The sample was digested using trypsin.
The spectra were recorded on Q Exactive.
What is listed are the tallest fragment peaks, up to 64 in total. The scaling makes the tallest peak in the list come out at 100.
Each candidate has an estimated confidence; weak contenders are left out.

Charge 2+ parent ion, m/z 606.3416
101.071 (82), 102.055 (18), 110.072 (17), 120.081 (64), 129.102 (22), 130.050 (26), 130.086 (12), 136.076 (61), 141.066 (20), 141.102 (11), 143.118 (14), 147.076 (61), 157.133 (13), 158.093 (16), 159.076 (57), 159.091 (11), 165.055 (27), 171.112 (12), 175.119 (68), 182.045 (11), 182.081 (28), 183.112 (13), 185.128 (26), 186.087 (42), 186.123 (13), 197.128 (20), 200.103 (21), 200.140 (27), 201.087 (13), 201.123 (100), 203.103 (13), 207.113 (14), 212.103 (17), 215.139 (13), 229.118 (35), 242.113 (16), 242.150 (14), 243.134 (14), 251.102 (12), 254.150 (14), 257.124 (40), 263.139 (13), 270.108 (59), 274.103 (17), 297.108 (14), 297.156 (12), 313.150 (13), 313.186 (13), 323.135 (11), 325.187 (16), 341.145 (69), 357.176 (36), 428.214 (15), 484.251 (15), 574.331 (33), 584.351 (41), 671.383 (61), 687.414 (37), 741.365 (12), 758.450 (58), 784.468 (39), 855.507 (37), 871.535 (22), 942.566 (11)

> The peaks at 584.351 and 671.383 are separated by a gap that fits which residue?
Delta = 87.032; match: serine (S) (residue mass 87.032).

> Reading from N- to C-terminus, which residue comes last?
Arginine, R.

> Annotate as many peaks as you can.
101.071	imm. Q
158.093	y1-NH3
175.119	y1
201.123	a2
229.118	b2
297.156	internal-PAQ
313.186	internal-LQA
357.176	b3
428.214	b4
584.351	y5
671.383	y6
784.468	y7
855.507	y8

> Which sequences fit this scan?
  DLQALSPAQLR (confidence 99%)

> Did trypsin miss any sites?
There are none.

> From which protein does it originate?
Acetyl-coenzyme A carboxylase carboxyl transferase subunit alpha (accA, Q54766), residues 299 to 309.

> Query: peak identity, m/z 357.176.
It is b3 at m/z 357.176: the first 3 residues (DLQ), charge 1+.